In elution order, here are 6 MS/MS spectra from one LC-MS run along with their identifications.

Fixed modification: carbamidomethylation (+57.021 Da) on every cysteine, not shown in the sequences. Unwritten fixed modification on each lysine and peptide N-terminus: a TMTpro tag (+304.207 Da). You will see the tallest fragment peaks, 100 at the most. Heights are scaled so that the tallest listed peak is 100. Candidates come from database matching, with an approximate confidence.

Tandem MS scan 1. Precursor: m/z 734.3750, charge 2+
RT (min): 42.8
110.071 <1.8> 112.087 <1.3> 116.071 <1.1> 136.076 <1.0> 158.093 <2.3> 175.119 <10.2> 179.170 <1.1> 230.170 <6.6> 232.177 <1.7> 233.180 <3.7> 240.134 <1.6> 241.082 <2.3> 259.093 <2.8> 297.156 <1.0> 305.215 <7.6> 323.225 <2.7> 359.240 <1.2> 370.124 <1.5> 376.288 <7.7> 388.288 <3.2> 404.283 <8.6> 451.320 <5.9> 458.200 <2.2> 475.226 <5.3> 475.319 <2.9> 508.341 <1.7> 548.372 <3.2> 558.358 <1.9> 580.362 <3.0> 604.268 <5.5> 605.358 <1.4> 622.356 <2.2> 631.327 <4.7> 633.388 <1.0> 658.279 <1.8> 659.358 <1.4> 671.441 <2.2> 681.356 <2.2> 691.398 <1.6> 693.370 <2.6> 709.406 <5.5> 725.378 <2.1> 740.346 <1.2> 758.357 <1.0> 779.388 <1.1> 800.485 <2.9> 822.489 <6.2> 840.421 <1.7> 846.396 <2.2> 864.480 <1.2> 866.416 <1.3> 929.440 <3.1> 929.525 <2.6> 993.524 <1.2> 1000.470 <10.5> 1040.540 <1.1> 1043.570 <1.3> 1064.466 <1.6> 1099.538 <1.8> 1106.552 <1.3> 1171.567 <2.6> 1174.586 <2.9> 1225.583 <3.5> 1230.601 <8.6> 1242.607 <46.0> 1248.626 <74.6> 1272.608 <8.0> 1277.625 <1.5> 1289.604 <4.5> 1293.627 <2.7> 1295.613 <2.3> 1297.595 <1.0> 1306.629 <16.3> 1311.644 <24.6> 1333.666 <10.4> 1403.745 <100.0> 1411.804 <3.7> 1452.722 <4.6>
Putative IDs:
  VAM[+15.9949]LEENGER, high
Monoisotopic mass: 1466.7360 Da
Precursor error: -0.4 ppm
Backbone bonds with an ion: 6 of 9
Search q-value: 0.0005
Interpreted peaks: 175.119 y1, 475.226 y4, 604.268 y5, 846.396 y7, 1064.466 y9, 404.283 b1, 475.319 b2, 622.356 b3, 864.480 b5, 993.524 b6, 1293.627 b9, 158.093 y1-NH3, 458.200 y4-NH3, 1000.470 y9-CH4SO, 558.358 b3-CH4SO, 671.441 b4-CH4SO, 800.485 b5-CH4SO, 929.525 b6-CH4SO, 1043.570 b7-CH4SO, 376.288 a1, 112.087 imm(R-NH3), 305.215 tag ion

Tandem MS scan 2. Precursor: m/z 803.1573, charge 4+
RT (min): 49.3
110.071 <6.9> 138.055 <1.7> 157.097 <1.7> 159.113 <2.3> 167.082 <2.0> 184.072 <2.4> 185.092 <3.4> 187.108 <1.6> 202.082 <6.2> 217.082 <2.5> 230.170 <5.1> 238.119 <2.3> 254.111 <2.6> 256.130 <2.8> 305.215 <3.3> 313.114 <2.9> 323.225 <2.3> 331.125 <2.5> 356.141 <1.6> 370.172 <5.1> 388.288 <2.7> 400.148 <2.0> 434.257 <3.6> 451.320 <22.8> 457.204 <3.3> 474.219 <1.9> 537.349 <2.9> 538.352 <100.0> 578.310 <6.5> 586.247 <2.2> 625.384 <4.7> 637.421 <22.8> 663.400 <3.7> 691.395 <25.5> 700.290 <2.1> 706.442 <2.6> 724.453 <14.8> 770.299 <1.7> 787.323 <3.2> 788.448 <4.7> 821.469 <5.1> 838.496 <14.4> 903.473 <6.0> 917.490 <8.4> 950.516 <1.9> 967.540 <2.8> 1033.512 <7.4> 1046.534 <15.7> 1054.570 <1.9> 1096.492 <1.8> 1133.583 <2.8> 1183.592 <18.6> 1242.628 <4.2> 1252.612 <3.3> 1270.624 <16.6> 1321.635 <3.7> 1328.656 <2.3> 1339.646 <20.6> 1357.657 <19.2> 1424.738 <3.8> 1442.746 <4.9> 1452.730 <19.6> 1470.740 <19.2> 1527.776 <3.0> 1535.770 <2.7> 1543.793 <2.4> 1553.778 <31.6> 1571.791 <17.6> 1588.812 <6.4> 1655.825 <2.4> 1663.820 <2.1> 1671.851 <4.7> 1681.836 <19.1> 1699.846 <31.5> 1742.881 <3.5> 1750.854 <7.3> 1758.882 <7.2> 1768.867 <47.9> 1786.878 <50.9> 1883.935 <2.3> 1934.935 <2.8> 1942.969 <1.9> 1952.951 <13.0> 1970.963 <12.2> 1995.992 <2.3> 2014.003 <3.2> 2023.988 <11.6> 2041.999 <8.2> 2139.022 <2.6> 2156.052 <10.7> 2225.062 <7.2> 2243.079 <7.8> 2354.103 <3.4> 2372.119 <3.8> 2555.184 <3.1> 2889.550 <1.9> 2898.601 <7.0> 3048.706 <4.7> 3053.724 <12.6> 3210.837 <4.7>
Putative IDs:
  ESGLPEEHSSLTQSPSANSENSVSK, very high
Monoisotopic mass: 3208.5981 Da
Precursor error: +0.6 ppm
Backbone bonds with an ion: 23 of 24
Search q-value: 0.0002
Interpreted peaks: 451.320 y1, 538.352 y2, 637.421 y3, 724.453 y4, 838.496 y5, 967.540 y6, 1054.570 y7, 434.257 b1, 578.310 b3, 691.395 b4, 788.448 b5, 917.490 b6, 1046.534 b7, 1183.592 b8, 1270.624 b9, 1357.657 b10, 1470.740 b11, 1571.791 b12, 1699.846 b13, 1786.878 b14, 1883.935 b15, 1970.963 b16, 2041.999 b17, 2156.052 b18, 2243.079 b19, 2372.119 b20, 706.442 y4-H2O, 821.469 y5-NH3, 950.516 y6-NH3, 1252.612 b9-H2O, 1339.646 b10-H2O, 1452.730 b11-H2O, 1553.778 b12-H2O, 1681.836 b13-H2O, 1768.867 b14-H2O, 1952.951 b16-H2O, 2023.988 b17-H2O, 2139.022 b18-NH3, 2225.062 b19-H2O, 2354.103 b20-H2O, 2555.184 b22-H2O, 663.400 a4, 1242.628 a9, 1442.746 a11, 1543.793 a12, 1671.851 a13, 1758.882 a14, 1942.969 a16, 2014.003 a17, 157.097 internal SP-CO, 159.113 internal SV-CO, 167.082 internal SP-H2O, 184.072 internal NS-H2O, 185.092 internal SP, 187.108 internal SV, 202.082 internal NS, 217.082 internal SE, 238.119 internal PSA-H2O, 256.130 internal PSA, 313.114 internal NSE-H2O, 331.125 internal NSE, 370.172 internal PSAN, 457.204 internal PSANS, 586.247 internal PSANSE, 110.071 imm(H), 305.215 tag ion

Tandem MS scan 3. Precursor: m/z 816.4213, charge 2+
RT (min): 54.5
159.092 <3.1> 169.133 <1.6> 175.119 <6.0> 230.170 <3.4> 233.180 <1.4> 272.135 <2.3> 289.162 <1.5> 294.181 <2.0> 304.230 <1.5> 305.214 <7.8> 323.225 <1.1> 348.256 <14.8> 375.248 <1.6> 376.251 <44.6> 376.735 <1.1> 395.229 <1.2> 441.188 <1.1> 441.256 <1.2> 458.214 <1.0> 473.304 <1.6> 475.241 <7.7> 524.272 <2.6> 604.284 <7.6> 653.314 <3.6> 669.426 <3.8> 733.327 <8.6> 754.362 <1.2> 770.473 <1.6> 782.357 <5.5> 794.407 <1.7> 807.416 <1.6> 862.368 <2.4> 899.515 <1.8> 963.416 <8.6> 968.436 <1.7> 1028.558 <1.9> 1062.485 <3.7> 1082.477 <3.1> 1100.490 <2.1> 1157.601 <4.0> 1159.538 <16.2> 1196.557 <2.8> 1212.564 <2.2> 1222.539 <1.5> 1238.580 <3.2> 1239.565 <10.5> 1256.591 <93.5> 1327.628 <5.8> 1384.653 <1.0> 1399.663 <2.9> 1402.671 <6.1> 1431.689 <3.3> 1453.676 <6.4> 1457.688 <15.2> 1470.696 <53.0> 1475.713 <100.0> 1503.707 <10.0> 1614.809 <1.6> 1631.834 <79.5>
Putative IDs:
  APPVTEEEWNR, very high
Monoisotopic mass: 1630.8276 Da
Precursor error: +0.3 ppm
Backbone bonds with an ion: 10 of 10
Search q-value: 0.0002
Interpreted peaks: 175.119 y1, 289.162 y2, 475.241 y3, 604.284 y4, 733.327 y5, 862.368 y6, 963.416 y7, 1062.485 y8, 1159.538 y9, 1256.591 y10, 376.251 b1, 473.304 b2, 669.426 b4, 770.473 b5, 899.515 b6, 1028.558 b7, 1157.601 b8, 272.135 y2-NH3, 458.214 y3-NH3, 1238.580 y10-H2O, 1239.565 y10-NH3, 348.256 a1, 807.416 prec-H2O++, 1631.834 prec, 294.181 internal PPV, 395.229 internal PPVT, 524.272 internal PPVTE, 653.314 internal PPVTEE, 159.092 imm(W), 305.214 tag ion

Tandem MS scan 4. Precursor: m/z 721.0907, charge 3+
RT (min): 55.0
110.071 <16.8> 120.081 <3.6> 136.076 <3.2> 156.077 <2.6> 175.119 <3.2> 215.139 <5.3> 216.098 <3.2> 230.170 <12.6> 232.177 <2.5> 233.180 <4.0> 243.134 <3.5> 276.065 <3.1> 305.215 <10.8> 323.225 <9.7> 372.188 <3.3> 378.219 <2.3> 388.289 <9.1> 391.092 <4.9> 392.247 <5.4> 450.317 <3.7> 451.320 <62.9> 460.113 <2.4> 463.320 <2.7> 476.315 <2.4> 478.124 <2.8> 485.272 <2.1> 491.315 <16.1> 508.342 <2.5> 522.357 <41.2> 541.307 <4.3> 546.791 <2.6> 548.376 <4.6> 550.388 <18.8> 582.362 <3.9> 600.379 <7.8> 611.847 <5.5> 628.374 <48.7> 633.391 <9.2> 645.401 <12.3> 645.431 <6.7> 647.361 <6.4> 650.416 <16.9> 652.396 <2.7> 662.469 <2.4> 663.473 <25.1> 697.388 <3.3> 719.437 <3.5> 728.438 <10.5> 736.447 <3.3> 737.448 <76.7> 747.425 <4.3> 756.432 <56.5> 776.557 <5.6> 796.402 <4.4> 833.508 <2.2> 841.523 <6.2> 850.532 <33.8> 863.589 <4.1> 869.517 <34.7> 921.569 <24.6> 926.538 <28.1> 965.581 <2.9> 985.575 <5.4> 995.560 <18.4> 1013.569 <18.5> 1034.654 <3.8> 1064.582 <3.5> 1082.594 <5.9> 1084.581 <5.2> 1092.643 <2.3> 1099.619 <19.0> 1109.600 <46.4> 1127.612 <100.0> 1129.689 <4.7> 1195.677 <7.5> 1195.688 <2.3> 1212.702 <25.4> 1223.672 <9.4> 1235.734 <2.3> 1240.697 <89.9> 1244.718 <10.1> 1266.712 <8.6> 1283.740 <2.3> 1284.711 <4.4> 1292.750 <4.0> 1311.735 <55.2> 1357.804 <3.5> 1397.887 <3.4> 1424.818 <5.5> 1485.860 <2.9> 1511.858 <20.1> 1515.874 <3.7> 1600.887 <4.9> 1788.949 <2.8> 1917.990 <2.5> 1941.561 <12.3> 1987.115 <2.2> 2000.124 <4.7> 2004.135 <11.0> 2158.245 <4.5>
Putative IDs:
  SVHQLGSNLAISQAK, very high
Monoisotopic mass: 2160.2512 Da
Precursor error: -0.4 ppm
Backbone bonds with an ion: 14 of 14
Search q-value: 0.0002
Interpreted peaks: 451.320 y1, 522.357 y2, 650.416 y3, 737.448 y4, 850.532 y5, 921.569 y6, 1034.654 y7, 1235.734 y9, 1292.750 y10, 392.247 b1, 491.315 b2, 628.374 b3, 756.432 b4, 869.517 b5, 926.538 b6, 1013.569 b7, 1127.612 b8, 1240.697 b9, 1311.735 b10, 1424.818 b11, 1511.858 b12, 633.391 y3-NH3, 719.437 y4-H2O, 833.508 y5-NH3, 1515.874 y12-H2O, 995.560 b7-H2O, 1109.600 b8-H2O, 1223.672 b9-NH3, 611.847 b9-H2O++, 647.361 b10-H2O++, 747.425 b12-H2O++, 463.320 a2, 600.379 a3, 728.438 a4, 841.523 a5, 985.575 a7, 1099.619 a8, 1212.702 a9, 1283.740 a10, 216.098 internal SQ, 372.188 internal LGSN, 110.071 imm(H), 305.215 tag ion

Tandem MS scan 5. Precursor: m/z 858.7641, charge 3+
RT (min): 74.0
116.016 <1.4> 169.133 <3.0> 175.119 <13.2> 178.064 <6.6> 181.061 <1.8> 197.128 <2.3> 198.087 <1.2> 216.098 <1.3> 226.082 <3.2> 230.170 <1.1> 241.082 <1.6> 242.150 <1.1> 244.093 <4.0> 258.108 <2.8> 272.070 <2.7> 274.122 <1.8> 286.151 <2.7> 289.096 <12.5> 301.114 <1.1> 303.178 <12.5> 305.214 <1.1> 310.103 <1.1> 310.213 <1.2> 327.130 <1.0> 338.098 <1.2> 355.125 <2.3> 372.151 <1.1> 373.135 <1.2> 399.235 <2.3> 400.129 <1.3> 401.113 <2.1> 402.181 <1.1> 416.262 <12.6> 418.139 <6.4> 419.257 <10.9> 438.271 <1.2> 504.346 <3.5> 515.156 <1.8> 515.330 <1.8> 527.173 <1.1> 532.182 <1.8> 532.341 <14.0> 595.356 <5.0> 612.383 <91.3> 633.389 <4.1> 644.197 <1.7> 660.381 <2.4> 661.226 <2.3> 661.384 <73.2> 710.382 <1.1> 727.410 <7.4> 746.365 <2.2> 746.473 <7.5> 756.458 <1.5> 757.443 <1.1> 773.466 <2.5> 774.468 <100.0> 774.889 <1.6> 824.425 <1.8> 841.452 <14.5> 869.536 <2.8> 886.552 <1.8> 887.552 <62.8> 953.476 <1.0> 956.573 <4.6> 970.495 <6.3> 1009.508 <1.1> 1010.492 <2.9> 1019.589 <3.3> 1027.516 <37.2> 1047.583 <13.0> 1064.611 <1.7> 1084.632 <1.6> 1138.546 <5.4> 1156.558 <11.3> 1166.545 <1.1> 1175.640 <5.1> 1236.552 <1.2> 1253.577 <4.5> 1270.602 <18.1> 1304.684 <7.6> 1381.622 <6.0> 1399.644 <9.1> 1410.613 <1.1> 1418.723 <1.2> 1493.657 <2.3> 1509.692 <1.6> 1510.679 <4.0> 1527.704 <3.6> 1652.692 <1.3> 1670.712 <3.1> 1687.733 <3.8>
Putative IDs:
  NIELICQENEGENDPVLQR, very high
Monoisotopic mass: 2573.2716 Da
Precursor error: -0.4 ppm
Backbone bonds with an ion: 18 of 18
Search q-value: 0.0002
Interpreted peaks: 175.119 y1, 303.178 y2, 416.262 y3, 515.330 y4, 612.383 y5, 727.410 y6, 841.452 y7, 970.495 y8, 1027.516 y9, 1156.558 y10, 1270.602 y11, 1399.644 y12, 1527.704 y13, 1687.733 y14, 419.257 b1, 532.341 b2, 661.384 b3, 774.468 b4, 887.552 b5, 1047.583 b6, 1175.640 b7, 1304.684 b8, 1418.723 b9, 286.151 y2-NH3, 399.235 y3-NH3, 595.356 y5-NH3, 710.382 y6-NH3, 824.425 y7-NH3, 953.476 y8-NH3, 1009.508 y9-H2O, 1010.492 y9-NH3, 1138.546 y10-H2O, 1253.577 y11-NH3, 1381.622 y12-H2O, 1509.692 y13-H2O, 1510.679 y13-NH3, 1670.712 y14-NH3, 756.458 b4-H2O, 757.443 b4-NH3, 869.536 b5-H2O, 504.346 a2, 633.389 a3, 746.473 a4, 1019.589 a6, 169.133 internal PV-CO, 197.128 internal PV, 216.098 internal EN-CO, 226.082 internal EN-H2O, 242.150 internal LQ, 244.093 internal EN, 258.108 internal QE, 274.122 internal IC, 289.096 internal CQ, 301.114 internal NEG, 310.213 internal PVL, 327.130 internal NDP, 355.125 internal ENE-H2O, 372.151 internal QEN, 373.135 internal ENE, 400.129 internal CQE-H2O, 402.181 internal ICQ, 418.139 internal CQE, 438.271 internal PVLQ, 532.182 internal CQEN, 305.214 tag ion

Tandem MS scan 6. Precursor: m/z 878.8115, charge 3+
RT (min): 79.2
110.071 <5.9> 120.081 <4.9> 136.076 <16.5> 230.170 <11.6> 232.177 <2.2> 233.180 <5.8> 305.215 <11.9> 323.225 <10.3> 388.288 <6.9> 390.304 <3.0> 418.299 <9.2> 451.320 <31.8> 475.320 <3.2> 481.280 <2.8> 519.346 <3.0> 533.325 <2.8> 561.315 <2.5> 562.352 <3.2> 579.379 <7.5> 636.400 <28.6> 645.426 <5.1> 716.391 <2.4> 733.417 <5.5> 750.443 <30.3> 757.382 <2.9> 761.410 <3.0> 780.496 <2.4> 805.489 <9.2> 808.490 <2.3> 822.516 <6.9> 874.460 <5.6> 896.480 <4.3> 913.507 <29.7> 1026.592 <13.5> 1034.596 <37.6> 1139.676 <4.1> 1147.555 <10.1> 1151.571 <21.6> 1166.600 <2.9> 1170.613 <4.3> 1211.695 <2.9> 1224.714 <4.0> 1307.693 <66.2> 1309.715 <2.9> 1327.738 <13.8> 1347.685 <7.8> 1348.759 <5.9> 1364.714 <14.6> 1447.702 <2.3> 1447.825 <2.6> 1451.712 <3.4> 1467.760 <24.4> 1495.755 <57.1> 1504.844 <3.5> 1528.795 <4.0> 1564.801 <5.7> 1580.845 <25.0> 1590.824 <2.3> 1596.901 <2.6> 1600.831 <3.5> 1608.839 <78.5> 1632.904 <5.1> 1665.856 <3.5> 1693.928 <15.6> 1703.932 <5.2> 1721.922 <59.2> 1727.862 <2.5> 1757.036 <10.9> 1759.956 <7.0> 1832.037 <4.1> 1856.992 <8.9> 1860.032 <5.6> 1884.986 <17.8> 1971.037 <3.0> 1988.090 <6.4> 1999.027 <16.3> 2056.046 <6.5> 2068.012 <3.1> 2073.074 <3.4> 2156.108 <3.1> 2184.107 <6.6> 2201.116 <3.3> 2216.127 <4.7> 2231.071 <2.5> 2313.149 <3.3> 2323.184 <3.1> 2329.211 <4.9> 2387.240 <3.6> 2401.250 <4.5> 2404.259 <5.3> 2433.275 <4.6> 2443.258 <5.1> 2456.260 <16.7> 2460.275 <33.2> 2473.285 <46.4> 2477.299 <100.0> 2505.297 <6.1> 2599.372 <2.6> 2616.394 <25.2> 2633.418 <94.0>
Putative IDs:
  ITFRPDSADGMLLYNGQK, very high
Monoisotopic mass: 2633.4133 Da
Precursor error: -0.2 ppm
Backbone bonds with an ion: 14 of 17
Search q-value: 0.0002
Interpreted peaks: 451.320 y1, 579.379 y2, 636.400 y3, 750.443 y4, 913.507 y5, 1026.592 y6, 1139.676 y7, 1327.738 y9, 1600.831 y12, 418.299 b1, 519.346 b2, 822.516 b4, 1034.596 b6, 561.315 b7++, 1307.693 b9, 1364.714 b10, 1495.755 b11, 1608.839 b12, 1721.922 b13, 1884.986 b14, 1999.027 b15, 2056.046 b16, 2184.107 b17, 562.352 y2-NH3, 733.417 y4-NH3, 896.480 y5-NH3, 805.489 b4-NH3, 1347.685 b10-NH3, 1590.824 b12-H2O, 390.304 a1, 1467.760 a11, 1580.845 a12, 1693.928 a13, 1856.992 a14, 1971.037 a15, 2156.108 a17, 120.081 imm(F), 136.076 imm(Y), 305.215 tag ion

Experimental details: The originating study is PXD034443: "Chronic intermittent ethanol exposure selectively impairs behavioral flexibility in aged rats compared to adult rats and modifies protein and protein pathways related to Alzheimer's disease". The biological material was derived from Rattus norvegicus. The sample: material: hippocampus; time: young adult (8 weeks old at start); tmt mix: ethanol gavage and water gavage rats; fraction: 12. The proteins were cleaved with trypsin. The data come from Q Exactive HF.